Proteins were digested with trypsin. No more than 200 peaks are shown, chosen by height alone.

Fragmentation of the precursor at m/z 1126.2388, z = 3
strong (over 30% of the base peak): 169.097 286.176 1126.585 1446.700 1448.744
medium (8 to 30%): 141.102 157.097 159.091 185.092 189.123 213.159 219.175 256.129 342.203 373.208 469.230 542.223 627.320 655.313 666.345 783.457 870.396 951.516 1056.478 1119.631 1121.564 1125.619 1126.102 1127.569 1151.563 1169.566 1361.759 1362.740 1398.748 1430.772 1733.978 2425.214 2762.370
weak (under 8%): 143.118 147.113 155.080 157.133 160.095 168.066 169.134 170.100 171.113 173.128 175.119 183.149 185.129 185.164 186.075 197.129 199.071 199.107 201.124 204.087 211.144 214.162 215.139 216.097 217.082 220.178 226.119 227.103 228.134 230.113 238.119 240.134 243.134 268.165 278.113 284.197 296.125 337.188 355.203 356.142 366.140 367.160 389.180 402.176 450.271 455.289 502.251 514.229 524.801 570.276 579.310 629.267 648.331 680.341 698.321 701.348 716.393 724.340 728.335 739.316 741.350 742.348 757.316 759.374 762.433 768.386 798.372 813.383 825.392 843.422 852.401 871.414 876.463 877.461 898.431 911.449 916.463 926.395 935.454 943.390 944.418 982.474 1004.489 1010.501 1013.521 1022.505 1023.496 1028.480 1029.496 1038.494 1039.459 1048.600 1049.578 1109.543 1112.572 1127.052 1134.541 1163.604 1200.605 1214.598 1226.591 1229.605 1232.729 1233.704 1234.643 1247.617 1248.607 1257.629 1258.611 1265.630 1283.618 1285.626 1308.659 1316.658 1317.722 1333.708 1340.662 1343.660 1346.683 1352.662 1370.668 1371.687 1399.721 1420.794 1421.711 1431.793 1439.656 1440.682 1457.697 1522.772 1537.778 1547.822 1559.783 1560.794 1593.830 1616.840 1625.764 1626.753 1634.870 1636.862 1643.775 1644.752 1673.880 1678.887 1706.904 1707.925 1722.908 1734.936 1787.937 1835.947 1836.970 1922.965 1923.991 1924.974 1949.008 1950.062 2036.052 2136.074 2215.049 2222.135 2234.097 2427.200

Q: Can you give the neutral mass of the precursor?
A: Neutral mass: 3375.695 Da; formula: (m/z − 1.00728) × 3.

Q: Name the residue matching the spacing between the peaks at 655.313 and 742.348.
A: gap=87.035; residue=serine (S); residue mass=87.032

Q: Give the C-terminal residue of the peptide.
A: Valine [V].

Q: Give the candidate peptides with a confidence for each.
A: LPEEWSQWLGGSSWPGYVRPLPPAAIESPAV
Probability correct: 0.99

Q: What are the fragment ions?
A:
y2	189.123
y3	286.176
y4	373.208
y5	502.251
y10	951.516
y17	1733.978
b2	211.144
b4	469.230
b5	655.313
b6	742.348
b7	870.396
b8	1056.478
b9	1169.566
b10	1226.591
b11	1283.618
b13	1457.697
b14	1643.775
b25	2762.370
y2-H2O	171.113
y3-H2O	268.165
y4-H2O	355.203
b6-H2O	724.340
b7-H2O	852.401
b8-NH3	1039.459
b9-H2O	1151.563
b13-H2O	1439.656
b14-H2O	1625.764
b28-NH3(2+)	1537.778
a2	183.149
a8	1028.480
int LGG	228.134
int SPA-H2O	238.119
int PAA	240.134
int SPA	256.129
int PPAA	337.188
int WSQ	402.176
int PPAAI	450.271
int PEEW	542.223
int PPAAIE	579.310
int PEEWSQ	757.316
Imm-W	159.091
Imm-W iso1	160.095
b14-H2O iso1	1626.753

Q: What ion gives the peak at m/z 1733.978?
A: The peak at m/z 1733.978 is y17: the last 17 residues (PGYVRPLPPAAIESPAV), charge 1+.

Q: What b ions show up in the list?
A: b2, b4, b5, b6, b7, b8, b9, b10, b11, b13, b14 and b25.

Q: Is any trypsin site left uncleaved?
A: Missed sites: 0.

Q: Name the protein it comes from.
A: Heat shock protein beta-1 (HSPB1, P04792), residues 38 to 68.